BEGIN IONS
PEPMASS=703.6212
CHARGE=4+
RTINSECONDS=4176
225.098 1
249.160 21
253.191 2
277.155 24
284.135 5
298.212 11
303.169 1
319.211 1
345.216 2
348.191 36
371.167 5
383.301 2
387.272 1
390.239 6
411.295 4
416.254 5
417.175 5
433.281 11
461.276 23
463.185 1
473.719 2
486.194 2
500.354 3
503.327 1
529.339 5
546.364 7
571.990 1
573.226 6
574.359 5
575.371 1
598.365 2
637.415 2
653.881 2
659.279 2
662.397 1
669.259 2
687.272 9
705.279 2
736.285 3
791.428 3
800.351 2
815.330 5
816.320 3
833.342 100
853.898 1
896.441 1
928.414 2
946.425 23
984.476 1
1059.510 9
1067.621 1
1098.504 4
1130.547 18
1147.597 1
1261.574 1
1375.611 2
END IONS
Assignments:
461.276: y8-NH3++
1098.504: b10+
500.354: y4+
653.881: y11-NH3++
1375.611: b12+
598.365: y10++
637.415: y5+
387.272: y3+
319.211: y5++
662.397: y11++
1261.574: b11+
896.441: b8+
1067.621: y9+
571.990: y14+++
Putative IDs:
1. [-17.0265]-QLEDGRTLSDYNIQKESTLHLVLR (high, 90%)
Modified residues: cyclisation to pyroglutamate on the N-terminus
Precursor mass error: -0.2 ppm
Bonds covered: 10 of 23
Observed mass: 2810.456 Da
Stretches of unproven order: Q1-L8, S9-D10, E16-L19, V22-R24

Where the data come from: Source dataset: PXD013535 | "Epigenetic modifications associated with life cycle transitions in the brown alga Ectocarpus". Source organism: Ectocarpus siliculosus. Recorded for this sample: strain: Ec32; material: histones from isolated nuclei; extract: acid-extracted histones, SDS-PAGE gel band, protease digest. Proteins were digested with trypsin. Which instrument and fragmentation? Q Exactive HF-X and HCD.